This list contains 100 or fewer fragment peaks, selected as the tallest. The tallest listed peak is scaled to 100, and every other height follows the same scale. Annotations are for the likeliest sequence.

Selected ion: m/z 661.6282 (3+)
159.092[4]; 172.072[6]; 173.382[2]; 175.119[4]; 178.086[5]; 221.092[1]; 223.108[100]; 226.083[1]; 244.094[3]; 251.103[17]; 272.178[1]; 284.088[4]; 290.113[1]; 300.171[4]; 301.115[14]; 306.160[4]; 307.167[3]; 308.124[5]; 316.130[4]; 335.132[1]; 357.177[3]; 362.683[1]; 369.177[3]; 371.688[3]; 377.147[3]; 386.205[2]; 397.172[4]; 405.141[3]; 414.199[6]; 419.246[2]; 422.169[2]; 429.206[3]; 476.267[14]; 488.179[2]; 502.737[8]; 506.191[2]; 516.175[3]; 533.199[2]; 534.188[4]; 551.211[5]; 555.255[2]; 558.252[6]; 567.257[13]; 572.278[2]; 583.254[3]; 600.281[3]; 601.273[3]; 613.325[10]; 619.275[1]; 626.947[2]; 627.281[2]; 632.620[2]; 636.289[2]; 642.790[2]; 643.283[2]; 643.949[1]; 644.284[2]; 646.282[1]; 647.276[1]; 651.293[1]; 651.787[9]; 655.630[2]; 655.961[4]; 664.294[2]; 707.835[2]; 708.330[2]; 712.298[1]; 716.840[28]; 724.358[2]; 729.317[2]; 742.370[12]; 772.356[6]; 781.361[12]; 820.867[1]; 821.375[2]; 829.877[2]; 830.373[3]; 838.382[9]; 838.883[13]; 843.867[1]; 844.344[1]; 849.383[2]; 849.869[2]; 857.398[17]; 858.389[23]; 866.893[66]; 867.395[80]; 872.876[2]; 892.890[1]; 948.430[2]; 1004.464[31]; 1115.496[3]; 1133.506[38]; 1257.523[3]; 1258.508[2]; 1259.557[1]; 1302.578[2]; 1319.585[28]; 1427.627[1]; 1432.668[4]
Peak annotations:
159.092 imm. W
172.072 internal-GN
175.119 y1
221.092 internal-YG
223.108 a2
226.083 internal-NE-H2O
244.094 internal-NE
251.103 b2
272.178 internal-LW-CO
290.113 b3-H2O
300.171 internal-LW
301.115 internal-GNE
306.160 y2
307.167 y5++
308.124 b3
316.130 internal-WE
357.177 internal-NEL
362.683 y6-H2O++
371.688 y6++
405.141 b4-NH3
414.199 internal-GNEL
419.246 y3
422.169 b4
429.206 y7++
476.267 y4
502.737 y8++
533.199 b5-H2O
534.188 b5-NH3
551.211 b5
558.252 y9-H2O++
567.257 y9++
613.325 y5
632.620 y15+++
646.282 b6-H2O
647.276 b6-NH3
651.293 y10-H2O++
651.787 y10-NH3++
655.630 p-H2O+++
655.961 p-NH3+++
664.294 b6
707.835 y11-H2O++
708.330 y11-NH3++
716.840 y11++
724.358 y6-H2O
742.370 y6
772.356 y12-H2O++
781.361 y12++
829.877 y13-NH3++
830.373 y13-NH3++ isotope
838.382 y13++
838.883 y13++ isotope
857.398 y7
858.389 y14-NH3++
866.893 y14++
867.395 y14++ isotope
948.430 y15++
1004.464 y8
1115.496 y9-H2O
1133.506 y9
1319.585 y10
1432.668 y11
Top hit: SYGNELWEFDEHGLMR
Est. probability: 99%
Molecular formula: C88H123N23O28S; Mass error: -0.0 ppm; Intensity explained: 89%; Cleavages seen: 15 of 15; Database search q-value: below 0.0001; Taxon: Ferrimicrobium acidiphilum; Observed mass: 1981.863 Da

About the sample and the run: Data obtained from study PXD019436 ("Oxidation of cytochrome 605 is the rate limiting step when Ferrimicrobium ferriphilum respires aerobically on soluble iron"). The sample material stems from Ferrimicrobium acidiphilum DSM 19497. Experimental condition: strain: DSM 19497; material: cells. Proteins were subjected to digestion with trypsin. MS instrument: Orbitrap Fusion | fragmentation: HCD.